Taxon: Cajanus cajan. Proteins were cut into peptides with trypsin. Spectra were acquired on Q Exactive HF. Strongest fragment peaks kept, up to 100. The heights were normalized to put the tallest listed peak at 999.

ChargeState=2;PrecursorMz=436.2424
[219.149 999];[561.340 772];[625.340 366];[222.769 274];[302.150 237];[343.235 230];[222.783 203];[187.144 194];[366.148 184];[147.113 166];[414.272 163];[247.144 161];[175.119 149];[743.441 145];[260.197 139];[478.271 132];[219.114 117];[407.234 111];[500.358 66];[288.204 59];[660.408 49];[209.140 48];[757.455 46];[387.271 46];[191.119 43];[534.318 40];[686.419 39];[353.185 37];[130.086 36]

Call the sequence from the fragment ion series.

Neutral precursor mass: 870.470 Da, from m/z 436.2424 at charge 2+.

y ladder as read from the C-terminus, with water plus a proton (19.018) as the base:
y1 147.113: +128.095 = K
y2 260.197: +113.084 = L/I
y3 407.234: +147.037 = M(+15.99)
y4 478.271: +71.037 = A
y5 625.340: +147.069 = F
From the last y ion to the whole peptide (MH+): 246.14 = possibly F + V

Together the steps give [246.14]FAM[Oxidation]LK, with each open stretch written as its mass. L stands for leucine or isoleucine, which have the same mass.

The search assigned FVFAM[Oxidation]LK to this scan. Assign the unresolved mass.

246.14: FV, 246.137 by calculation
The peptide's calculated mass is 870.467 Da.

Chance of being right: 99%
Peak labels: 130.086: y1-NH3, 147.113: y1, 191.119: internal-FA-CO, 219.114: internal-FA, 219.149: a2, 247.144: b2, 260.197: y2, 343.235: y3-CH4SO, 366.148: internal-FAM[Oxidation], 407.234: y3, 414.272: y4-CH4SO, 478.271: y4, 561.340: y5-CH4SO, 625.340: y5, 660.408: y6-CH4SO